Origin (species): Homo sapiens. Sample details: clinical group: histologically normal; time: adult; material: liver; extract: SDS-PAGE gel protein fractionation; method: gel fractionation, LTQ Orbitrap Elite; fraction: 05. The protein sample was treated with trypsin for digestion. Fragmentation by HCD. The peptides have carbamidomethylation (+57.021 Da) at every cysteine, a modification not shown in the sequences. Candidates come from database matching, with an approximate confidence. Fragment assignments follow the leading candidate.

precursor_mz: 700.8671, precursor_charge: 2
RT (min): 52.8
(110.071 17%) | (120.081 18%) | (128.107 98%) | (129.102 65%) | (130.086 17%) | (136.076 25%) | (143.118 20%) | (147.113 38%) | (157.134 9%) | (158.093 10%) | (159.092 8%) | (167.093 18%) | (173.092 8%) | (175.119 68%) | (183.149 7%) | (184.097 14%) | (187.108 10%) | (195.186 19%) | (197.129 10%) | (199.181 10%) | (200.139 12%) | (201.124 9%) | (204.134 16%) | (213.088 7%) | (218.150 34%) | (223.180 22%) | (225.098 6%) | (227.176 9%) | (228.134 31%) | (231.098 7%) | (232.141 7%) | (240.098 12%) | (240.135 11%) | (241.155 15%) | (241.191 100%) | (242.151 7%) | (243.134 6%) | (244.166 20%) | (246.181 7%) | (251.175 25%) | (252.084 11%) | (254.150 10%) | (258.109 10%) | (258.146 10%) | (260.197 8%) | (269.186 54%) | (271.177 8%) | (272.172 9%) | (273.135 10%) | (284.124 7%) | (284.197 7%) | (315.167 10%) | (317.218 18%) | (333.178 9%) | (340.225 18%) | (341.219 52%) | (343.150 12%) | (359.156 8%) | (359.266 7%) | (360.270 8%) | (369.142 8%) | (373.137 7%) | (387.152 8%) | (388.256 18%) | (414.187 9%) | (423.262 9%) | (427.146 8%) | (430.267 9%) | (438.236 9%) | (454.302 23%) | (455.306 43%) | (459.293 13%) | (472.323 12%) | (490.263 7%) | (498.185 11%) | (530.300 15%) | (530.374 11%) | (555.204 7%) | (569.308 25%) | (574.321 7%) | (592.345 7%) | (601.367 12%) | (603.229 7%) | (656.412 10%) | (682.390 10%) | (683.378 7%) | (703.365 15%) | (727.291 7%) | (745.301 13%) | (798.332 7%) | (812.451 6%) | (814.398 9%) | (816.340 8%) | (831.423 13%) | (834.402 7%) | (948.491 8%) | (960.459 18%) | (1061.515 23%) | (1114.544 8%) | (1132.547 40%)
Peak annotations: {"a1": 128.107, "y1-H2O": 129.102, "y1-NH3": 130.086, "y1": 147.113, "y2-H2O": 200.139, "y2-NH3": 201.124, "y2": 218.150, "a2": 241.191, "int(AAV)": 242.151, "b2-H2O": 251.175, "int(DAA)": 258.109, "b2": 269.186, "y3": 317.218, "b3": 340.225, "int(TEQ)": 359.156, "int(EQE-H2O)": 369.142, "int(QED)": 373.137, "int(EQE)": 387.152, "y4": 388.256, "b4-H2O": 423.262, "y5": 459.293, "y6": 574.321, "y7": 703.365, "y8-NH3": 814.398, "y8": 831.423, "y9": 960.459, "y10": 1061.515, "y11-H2O": 1114.544, "y11": 1132.547}
Possible sequences:
1) (+42.01)-LLATEQEDAAVAK (confident, 99%)
Modifications: acetylation on the N-terminus
Theoretical neutral mass: 1399.7195 Da
Mass error: +0.1 ppm
Matched intensity: 43%
Source protein: Ribosome-binding protein 1 (RRBP1, Q9P2E9)
Residues: 708-720
Residues whose order the peaks leave open: L1-L2